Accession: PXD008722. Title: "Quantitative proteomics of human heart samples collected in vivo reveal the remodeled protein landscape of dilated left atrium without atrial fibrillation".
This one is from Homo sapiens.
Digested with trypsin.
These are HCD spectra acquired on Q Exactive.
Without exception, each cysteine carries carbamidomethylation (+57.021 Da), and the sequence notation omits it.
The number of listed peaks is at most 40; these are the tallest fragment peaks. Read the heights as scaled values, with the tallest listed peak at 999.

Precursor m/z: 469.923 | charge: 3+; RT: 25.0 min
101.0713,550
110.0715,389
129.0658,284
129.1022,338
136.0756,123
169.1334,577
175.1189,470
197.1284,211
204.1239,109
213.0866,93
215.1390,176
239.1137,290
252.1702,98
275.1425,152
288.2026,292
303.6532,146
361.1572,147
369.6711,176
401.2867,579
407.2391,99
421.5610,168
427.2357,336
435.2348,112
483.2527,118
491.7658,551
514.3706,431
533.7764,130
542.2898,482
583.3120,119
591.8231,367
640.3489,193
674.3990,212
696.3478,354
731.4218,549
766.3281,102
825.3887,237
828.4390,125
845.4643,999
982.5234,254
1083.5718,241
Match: GAPVTHNGCLLLR, 0.99
Modifications: only the fixed ones; Elemental formula: C60H102N20O17S; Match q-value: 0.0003; Source protein: Ras-interacting protein 1 (RASIP1, Q5U651); Protein positions: 455-467; Measured neutral mass: 1406.747 Da; Residues the ladder does not order: G1-A2
Fragment matches:
mz,ion
101.07,a2
110.07,Imm-H
129.07,b2
169.13,int. PV-CO
175.12,y1
197.13,int. PV
239.11,int. TH
288.20,y2
401.29,y3
427.24,y11+++
435.23,int. PVTH
483.25,y8-NH3++
491.77,y8++
514.37,y4
533.78,y9-NH3++
542.29,y9++
583.31,y10-NH3++
591.82,y10++
640.35,y11++
674.40,y5
731.42,y6
828.44,y7-NH3
845.46,y7
982.52,y8
1083.57,y9